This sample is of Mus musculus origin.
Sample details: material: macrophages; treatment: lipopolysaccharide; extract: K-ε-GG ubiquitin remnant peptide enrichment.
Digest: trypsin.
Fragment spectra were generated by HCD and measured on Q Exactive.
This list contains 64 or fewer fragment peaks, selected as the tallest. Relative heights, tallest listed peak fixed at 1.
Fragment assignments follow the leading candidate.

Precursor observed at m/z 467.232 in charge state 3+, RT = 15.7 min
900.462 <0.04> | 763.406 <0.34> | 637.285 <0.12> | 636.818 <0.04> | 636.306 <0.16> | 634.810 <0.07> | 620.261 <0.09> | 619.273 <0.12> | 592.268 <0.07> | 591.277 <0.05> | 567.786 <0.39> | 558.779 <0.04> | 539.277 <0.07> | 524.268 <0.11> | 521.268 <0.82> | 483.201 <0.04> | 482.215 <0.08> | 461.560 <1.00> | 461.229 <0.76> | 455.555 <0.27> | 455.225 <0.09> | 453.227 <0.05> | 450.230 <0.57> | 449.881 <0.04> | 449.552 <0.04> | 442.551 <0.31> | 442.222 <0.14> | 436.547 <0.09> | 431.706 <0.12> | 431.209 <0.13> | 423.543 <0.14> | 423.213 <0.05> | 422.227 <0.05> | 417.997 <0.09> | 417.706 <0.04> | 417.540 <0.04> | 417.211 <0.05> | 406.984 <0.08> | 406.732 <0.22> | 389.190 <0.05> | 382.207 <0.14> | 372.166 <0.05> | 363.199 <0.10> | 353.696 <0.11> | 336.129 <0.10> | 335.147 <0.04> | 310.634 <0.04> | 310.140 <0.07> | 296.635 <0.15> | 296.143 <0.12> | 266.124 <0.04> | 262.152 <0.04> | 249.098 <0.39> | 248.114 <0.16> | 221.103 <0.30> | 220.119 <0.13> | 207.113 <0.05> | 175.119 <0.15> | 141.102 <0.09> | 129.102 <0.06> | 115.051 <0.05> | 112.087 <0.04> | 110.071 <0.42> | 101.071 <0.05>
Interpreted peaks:
* 175.119 = y_1 +R
* 262.152 = y_2 +S
* 363.199 = y_3 +T
* 450.230 = y_4 +S
* 521.268 = y_5 +A
* 763.406 = y_6 +K[GG]
* 382.207 = y_6++
* 900.462 = y_7 +H
* 524.268 = y_8++ +F
* 567.786 = y_9++ +S
* 266.124 = b_2 +QH
* 637.285 = b_5 +SFH
* 442.222 = y_7-NH3++
* 558.779 = y_9-H2O++
* 248.114 = b_2-H2O
* 249.098 = b_2-NH3
* 335.147 = b_3-H2O
* 336.129 = b_3-NH3
* 482.215 = b_4-H2O
* 483.201 = b_4-NH3
* 619.273 = b_5-H2O
* 620.261 = b_5-NH3
* 310.140 = b_5-H2O++
* 310.634 = b_5-NH3++
* 431.209 = b_6-H2O++
* 431.706 = b_6-NH3++
* 101.071 = a_1
* 461.229 = prec-H2O+++
* 461.560 = prec-NH3+++
* 372.166 = int HSF
* 110.071 = H immonium
* 112.087 = R-NH3 immonium
Proposed peptides:
1) QHSFHK[GG]ASTSR (99%)
Elemental formula: C58H90N22O19; Cleavages seen: 9 of 10; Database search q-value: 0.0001; Protein: 3'-5' exoribonuclease HELZ2 (Helz2, E9QAM5); Residues: 2423-2433; Precursor neutral mass: 1398.674 Da; Stretches of unproven order: Q1-H2